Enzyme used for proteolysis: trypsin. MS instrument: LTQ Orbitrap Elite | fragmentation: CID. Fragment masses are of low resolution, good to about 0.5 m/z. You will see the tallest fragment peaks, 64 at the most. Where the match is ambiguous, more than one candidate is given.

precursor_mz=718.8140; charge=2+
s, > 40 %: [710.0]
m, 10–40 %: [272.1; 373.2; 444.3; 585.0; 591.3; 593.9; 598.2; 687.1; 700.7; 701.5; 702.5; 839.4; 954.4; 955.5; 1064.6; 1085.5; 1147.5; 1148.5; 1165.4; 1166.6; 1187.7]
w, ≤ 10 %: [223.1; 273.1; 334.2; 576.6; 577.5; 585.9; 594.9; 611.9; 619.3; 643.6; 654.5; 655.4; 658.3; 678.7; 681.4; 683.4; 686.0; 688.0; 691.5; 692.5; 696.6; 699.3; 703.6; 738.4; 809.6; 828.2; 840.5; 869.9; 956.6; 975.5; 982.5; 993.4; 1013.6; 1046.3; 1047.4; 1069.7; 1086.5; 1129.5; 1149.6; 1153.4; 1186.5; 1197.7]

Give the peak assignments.
ion	m/z
p-H2O^2+	710.0
y(2)	272.1
y(10)^2+	593.9
b(10)	1165.4
y(8)	954.4
y(10)-H2O^2+	585.0
b(10)-H2O	1147.5
y(3)	373.2
b(10)-H2O M+1	1148.5
y(5)	591.3
y(4)	444.3
y(9)	1085.5
b(10) M+1	1166.6
y(7)	839.4
b(5)	598.2
y(6)	738.4
b(9)-H2O	1046.3
y(10)	1186.5
y(9) M+1	1086.5
b(8)	993.4
a(2)	223.1
b(7)-H2O	828.2
b(3)-H2O	334.2
b(6)	699.3

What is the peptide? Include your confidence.
SYTMDTFM[Oxidation]ATPR (99%)

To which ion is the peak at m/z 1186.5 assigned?
m/z 1186.5, ion y(10), the last 10 residues (TMDTFMATPR), charge 1+.

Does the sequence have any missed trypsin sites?
It has none.

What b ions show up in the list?
b5, b6, b8 and b10.

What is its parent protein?
Calcium-binding adhesion protein (SAMEA1402399_00753, A0AB74Q8X4), residues 806 to 817 (other genes whose proteins hold it: 6).